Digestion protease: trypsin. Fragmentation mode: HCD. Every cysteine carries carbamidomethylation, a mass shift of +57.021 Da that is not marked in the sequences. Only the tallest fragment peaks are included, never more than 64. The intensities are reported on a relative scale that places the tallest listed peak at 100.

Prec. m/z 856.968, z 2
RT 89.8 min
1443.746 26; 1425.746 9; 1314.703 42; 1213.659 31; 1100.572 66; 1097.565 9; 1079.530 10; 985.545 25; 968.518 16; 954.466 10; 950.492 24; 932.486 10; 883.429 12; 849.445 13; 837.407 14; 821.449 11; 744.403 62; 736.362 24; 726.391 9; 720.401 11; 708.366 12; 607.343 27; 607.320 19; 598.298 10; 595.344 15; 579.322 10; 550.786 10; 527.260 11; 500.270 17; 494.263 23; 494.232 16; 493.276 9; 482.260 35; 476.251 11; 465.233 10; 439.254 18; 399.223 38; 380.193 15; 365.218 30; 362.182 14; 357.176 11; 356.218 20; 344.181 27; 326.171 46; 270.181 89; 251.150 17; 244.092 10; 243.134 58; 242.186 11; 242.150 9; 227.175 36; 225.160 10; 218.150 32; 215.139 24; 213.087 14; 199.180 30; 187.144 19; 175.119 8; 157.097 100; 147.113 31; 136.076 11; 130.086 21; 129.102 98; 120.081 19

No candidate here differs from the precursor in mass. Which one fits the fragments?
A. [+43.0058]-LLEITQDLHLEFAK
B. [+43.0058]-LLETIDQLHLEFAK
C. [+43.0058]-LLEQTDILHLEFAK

Option B, [+43.0058]-LLETIDQLHLEFAK.

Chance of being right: 99%
Interpreted peaks: 147.113 (y1); 218.150 (y2); 365.218 (y3); 494.263 (y4); 607.343 (y5); 744.403 (y6); 985.545 (y8); 493.276 (y8^2); 1100.572 (y9); 550.786 (y9^2); 1213.659 (y10); 1314.703 (y11); 1443.746 (y12); 157.097 (b1); 270.181 (b2); 399.223 (b3); 500.270 (b4); 130.086 (y1-17); 476.251 (y4-18); 726.391 (y6-18); 968.518 (y8-17); 1425.746 (y12-18); 482.260 (b4-18); 595.344 (b5-18); 129.102 (a1); 242.186 (a2); 187.144 (int. TI-28); 215.139 (int. TI); 242.150 (int. QL); 243.134 (int. LE); 244.092 (int. DQ); 251.150 (int. LH); 326.171 (int. LET-18); 344.181 (int. LET); 357.176 (int. IDQ); 362.182 (int. HLE-18); 380.193 (int. HLE); 494.232 (int. DQLH); 527.260 (int. HLEF); 120.081 (imm F)